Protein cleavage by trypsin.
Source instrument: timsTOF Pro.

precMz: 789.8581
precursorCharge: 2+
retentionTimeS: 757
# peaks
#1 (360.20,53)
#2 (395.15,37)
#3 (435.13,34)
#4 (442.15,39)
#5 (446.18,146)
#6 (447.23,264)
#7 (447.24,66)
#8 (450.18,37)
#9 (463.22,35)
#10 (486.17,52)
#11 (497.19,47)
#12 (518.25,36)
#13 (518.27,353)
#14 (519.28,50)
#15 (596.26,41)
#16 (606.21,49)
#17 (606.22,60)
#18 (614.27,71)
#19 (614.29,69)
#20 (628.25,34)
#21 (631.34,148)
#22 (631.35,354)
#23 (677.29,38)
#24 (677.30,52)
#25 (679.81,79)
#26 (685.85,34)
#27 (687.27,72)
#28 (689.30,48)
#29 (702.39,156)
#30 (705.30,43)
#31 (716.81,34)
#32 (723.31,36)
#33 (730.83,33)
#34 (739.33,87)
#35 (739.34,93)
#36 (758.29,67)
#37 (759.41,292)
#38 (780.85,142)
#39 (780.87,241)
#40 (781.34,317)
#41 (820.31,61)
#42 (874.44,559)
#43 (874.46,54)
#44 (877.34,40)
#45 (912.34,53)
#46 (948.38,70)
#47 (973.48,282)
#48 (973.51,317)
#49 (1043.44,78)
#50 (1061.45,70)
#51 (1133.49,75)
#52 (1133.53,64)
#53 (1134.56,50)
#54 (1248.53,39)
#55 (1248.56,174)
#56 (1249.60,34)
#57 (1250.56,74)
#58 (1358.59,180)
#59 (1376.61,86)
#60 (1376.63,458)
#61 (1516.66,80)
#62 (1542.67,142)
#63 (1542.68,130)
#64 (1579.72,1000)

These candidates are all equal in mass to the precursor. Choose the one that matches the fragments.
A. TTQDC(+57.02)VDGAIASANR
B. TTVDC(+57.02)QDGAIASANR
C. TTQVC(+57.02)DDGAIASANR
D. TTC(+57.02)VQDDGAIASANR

TTQDC(+57.02)VDGAIASANR (A).

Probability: 99%
Fragment matches: 360.20 -> y3, 446.18 -> b4, 447.23 -> y4, 518.27 -> y5, 606.22 -> b5, 631.35 -> y6, 677.29 -> a6, 679.81 -> y13-H2O^2, 687.27 -> b6-H2O, 702.39 -> y7, 705.30 -> b6, 730.83 -> y14-NH3^2, 739.34 -> y14^2, 759.41 -> y8, 780.85 -> precursor-H2O^2, 781.34 -> precursor-NH3^2, 820.31 -> b7, 874.44 -> y9, 877.34 -> b8, 948.38 -> b9, 973.51 -> y10, 1043.44 -> b10-H2O, 1061.45 -> b10, 1133.53 -> y11, 1248.56 -> y12, 1358.59 -> y13-H2O, 1376.63 -> y13